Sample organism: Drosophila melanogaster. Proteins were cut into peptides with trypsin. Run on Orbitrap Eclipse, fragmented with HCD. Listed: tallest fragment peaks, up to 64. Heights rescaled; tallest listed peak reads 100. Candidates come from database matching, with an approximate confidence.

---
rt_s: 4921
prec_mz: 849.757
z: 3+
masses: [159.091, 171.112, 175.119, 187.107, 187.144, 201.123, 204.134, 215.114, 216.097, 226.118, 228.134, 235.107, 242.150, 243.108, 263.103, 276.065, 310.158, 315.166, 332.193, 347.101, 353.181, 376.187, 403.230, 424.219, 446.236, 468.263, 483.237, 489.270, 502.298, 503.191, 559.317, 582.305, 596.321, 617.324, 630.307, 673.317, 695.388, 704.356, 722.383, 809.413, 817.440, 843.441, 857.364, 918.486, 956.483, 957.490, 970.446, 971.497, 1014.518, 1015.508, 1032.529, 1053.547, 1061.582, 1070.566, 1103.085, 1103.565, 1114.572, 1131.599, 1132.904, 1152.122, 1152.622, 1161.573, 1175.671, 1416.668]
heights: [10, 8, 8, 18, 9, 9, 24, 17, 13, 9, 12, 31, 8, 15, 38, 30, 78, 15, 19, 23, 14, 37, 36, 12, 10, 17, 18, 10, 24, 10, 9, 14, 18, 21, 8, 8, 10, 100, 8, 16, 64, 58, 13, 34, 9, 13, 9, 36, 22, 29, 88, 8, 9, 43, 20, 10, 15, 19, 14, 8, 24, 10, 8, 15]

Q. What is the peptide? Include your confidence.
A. DFILK(bio)QVC(cam)DAVNTISDVAQGK, 90%

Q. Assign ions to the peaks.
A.
- internal-AV, 171.11
- y2-NH3+, 187.11
- internal-IS, 201.12
- y2+, 204.13
- internal-NT, 216.10
- internal-QV, 228.13
- a2+, 235.11
- b2+, 263.10
- internal-C(cam)D, 276.07
- y3-NH3+, 315.17
- y3+, 332.19
- internal-C(cam)DA, 347.10
- b3+, 376.19
- y4+, 403.23
- internal-LK(bio), 468.26
- internal-K(bio)Q, 483.24
- b4+, 489.27
- y5+, 502.30
- internal-QVC(cam)D, 503.19
- internal-K(bio)QV, 582.31
- internal-LK(bio)Q, 596.32
- y6+, 617.32
- b9++, 673.32
- internal-LK(bio)QV, 695.39
- y7+, 704.36
- y8+, 817.44
- b5+, 843.44
- y9+, 918.49
- b6+, 971.50
- y10-H2O+, 1014.52
- y10-NH3+, 1015.51
- y10+, 1032.53
- b7-NH3+, 1053.55
- b7+, 1070.57
- y11-NH3+, 1114.57
- y11+, 1131.60
- b10+, 1416.67

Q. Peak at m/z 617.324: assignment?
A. m/z 617.324 is assigned as y6+, that is, the last 6 residues (DVAQGK), charge 1+.

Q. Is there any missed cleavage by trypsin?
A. No missed sites.

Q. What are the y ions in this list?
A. y2, y3, y4, y5, y6, y7, y8, y9, y10 and y11.